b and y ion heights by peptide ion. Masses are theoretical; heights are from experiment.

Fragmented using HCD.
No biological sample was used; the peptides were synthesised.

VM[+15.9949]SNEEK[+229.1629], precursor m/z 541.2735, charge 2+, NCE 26
247.111	500	b2
334.143	90	b3
376.276	260	y1
418.222	10	y5^2
448.186	40	b4
491.739	260	y6^2
505.318	290	y2
577.229	70	b5
634.361	140	y3
706.271	20	b6
748.404	140	y4
835.436	999	y5

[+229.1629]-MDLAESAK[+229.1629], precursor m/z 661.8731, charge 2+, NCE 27
361.211	290	b1
376.276	270	y1
447.313	160	y2
476.238	999	b2
534.345	430	y3
589.322	300	b3
660.359	270	b4
663.387	320	y4
734.425	300	y5
789.401	300	b5
847.509	490	y6
876.433	90	b6
947.471	60	b7
962.536	180	y7

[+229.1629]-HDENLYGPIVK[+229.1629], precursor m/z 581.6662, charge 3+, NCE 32
306.153	90	b3^2
343.244	310	y4^2
363.174	819	b4^2
367.229	70	b1
371.755	30	y5^2
376.276	629	y1
419.716	270	b5^2
475.344	999	y2
482.256	110	b2
501.248	20	b6^2
529.759	60	b7^2
578.285	20	b8^2
588.428	240	y3
611.299	90	b3
685.481	450	y4
725.342	589	b4
742.502	589	y5
838.426	440	b5
905.566	110	y6
1001.489	200	b6
1058.510	240	b7

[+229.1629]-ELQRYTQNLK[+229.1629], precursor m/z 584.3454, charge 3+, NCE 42
359.213	450	b1
376.276	999	y1
378.732	220	b4^2
460.264	10	b5^2
472.297	420	b2
489.360	350	y2
510.787	20	b6^2
574.817	100	b7^2
600.355	290	b3
603.403	350	y3
631.838	280	b8^2
640.370	50	y8^2
688.380	100	b9^2
696.912	170	y9^2
731.461	140	y4
832.509	130	y5
995.572	80	y6
1020.568	20	b6
1148.626	20	b7

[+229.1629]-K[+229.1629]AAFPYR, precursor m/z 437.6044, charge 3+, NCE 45
175.119	999	y1
294.218	130	b1^2
329.736	410	b2^2
338.182	40	y2
365.255	859	b3^2
435.235	180	y3
438.789	150	b4^2
582.303	80	y4
587.428	60	b1
653.341	70	y5
658.465	50	b2
724.378	90	y6
729.502	50	b3

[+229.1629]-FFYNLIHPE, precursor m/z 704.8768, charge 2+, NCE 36
148.060	10	y1
245.113	490	y2
377.239	70	b1
382.172	80	y3
524.307	140	b2
582.824	20	b7^2
687.370	190	b3
801.413	919	b4
914.497	999	b5
1027.581	480	b6
1164.640	30	b7

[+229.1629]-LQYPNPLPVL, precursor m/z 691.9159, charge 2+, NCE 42
132.102	10	y1
231.170	120	y2
328.223	210	y3
343.254	260	b1
471.313	789	b2
634.376	909	b3
731.429	40	b4
845.472	999	b5
942.525	40	b6
1055.609	30	b7

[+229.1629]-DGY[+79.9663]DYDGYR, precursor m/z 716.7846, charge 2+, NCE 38
175.119	320	y1
338.182	50	y2
345.197	250	b1
395.204	999	y3
402.219	40	b2
510.231	40	y4
645.248	50	b3
673.294	250	y5
760.275	300	b4
788.321	20	y6
923.339	50	b5
1038.365	210	b6
1088.372	100	y8
1095.387	80	b7
1258.450	40	b8

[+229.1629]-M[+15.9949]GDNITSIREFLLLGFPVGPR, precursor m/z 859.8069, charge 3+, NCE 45
175.119	918	y1
272.172	306	y2
329.193	489	y3
525.314	897	y5
663.297	326	b4
672.383	245	y6
729.404	979	y7
807.480	245	y14^2
842.488	918	y8
850.996	387	y15^2
955.572	999	y9
1015.083	408	y18^2
1068.656	571	y10
1101.108	285	y20^2
1215.725	816	y11
1344.767	632	y12